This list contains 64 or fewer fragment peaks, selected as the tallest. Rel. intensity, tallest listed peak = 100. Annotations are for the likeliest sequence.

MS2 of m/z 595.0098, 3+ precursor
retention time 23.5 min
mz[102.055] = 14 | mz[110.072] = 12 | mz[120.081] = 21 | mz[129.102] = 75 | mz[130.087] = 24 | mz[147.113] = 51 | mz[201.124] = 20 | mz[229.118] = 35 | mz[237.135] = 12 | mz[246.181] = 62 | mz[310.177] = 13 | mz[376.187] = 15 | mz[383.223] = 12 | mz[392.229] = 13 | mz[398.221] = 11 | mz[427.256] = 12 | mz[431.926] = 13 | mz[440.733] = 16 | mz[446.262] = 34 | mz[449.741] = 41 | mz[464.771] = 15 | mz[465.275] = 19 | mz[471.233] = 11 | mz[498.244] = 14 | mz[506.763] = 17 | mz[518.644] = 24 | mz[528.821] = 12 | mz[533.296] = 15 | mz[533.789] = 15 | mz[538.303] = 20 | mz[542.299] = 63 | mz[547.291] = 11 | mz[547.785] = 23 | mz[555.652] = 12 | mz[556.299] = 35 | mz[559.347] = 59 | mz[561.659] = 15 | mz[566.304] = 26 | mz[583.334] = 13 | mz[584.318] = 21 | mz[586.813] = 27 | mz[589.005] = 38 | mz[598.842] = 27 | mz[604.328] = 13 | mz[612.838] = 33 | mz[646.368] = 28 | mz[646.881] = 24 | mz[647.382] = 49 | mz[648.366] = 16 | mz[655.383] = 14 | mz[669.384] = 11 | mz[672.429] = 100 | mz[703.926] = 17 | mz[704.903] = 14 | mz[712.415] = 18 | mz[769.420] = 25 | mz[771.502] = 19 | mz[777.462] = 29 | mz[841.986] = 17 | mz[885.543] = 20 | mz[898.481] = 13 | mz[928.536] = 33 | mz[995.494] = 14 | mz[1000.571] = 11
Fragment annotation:
a1: 102.055
y1-H2O: 129.102
y1-NH3: 130.087
y1: 147.113
internal EV-CO: 201.124
internal EV: 229.118
y2: 246.181
b7-H2O++: 383.223
b7++: 392.229
internal LIAE: 427.256
b8-H2O++: 440.733
y4: 446.262
b8++: 449.741
b4: 471.233
b9-NH3++: 498.244
b9++: 506.763
b10-H2O++: 547.291
b10-NH3++: 547.785
b10++: 556.299
y5: 559.347
b5-H2O: 566.304
b5: 584.318
precursor-H2O+++: 589.005
b11-NH3++: 604.328
b11++: 612.838
b12++: 669.384
y6: 672.429
b13++: 704.903
b6: 712.415
b14++: 769.420
y7: 771.502
y8: 885.543
b8: 898.481
b9-NH3: 995.494
y9: 1000.571
Best candidate: EANRLKADNVLIAEVK (near certain, 99%)
Molecular formula: C77H135N23O25
Theoretical neutral mass: 1781.9999 Da
Error: +4.3 ppm
Intensity explained: 61%
Backbone bonds with an ion: 12 of 15
From protein: Aminoglycoside phosphotransferase (Celly_1374, F0RHT7)
Protein positions: 191-206
Observed mass: 1782.008 Da

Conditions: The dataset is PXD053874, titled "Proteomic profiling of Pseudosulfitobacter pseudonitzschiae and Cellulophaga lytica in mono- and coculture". Species listed for the study: Cellulophaga lytica and Pseudosulfitobacter pseudonitzschiae. Experimental condition: material: cells from agar colonies; medium: RMAR agar (1.2% agar). Enzyme used for proteolysis: trypsin. Spectra from Orbitrap Exploris 480, fragmentation method HCD.